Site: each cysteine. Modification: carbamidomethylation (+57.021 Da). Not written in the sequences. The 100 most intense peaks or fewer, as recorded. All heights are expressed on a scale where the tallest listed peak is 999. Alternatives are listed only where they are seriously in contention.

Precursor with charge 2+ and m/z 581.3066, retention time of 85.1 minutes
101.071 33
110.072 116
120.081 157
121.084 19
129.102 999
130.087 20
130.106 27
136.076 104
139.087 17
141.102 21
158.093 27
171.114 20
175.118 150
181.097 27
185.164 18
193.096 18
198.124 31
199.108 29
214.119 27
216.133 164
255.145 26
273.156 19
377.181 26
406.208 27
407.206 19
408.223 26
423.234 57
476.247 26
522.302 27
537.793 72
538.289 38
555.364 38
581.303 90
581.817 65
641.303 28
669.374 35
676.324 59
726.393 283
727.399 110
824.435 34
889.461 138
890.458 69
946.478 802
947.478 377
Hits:
* SKGYGFVTFR (confidence 0.99)
Modifications: none; Elemental formula: C55H80N14O14; Theoretical neutral mass: 1160.5978 Da; Error: +0.7 ppm; Cleavages seen: 8 of 9; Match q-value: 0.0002; Measured neutral mass: 1160.599 Da; Order not shown by the fragments: T8-F9
Assignments: 946.478 (y(8)), 947.478 (y(8) 13C), 726.393 (y(6)), 216.133 (b(2)), 120.081 (immonium F), 175.118 (y(1)), 889.461 (y(7)), 727.399 (y(6) 13C), 136.076 (immonium Y), 581.303 (parent 2+), 537.793 (y(9) 2+), 890.458 (y(7) 13C), 423.234 (y(3)), 538.289 (y(9) 2+ 13C), 669.374 (y(5)), 198.124 (b(2)-H2O), 199.108 (b(2)-NH3), 158.093 (y(1)-NH3), 406.208 (y(3)-NH3), 522.302 (y(4)), 255.145 (b(3)-H2O), 273.156 (b(3)), 121.084 (immonium F 13C)

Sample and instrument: Protein cleavage by trypsin. Spectrometer: Q Exactive.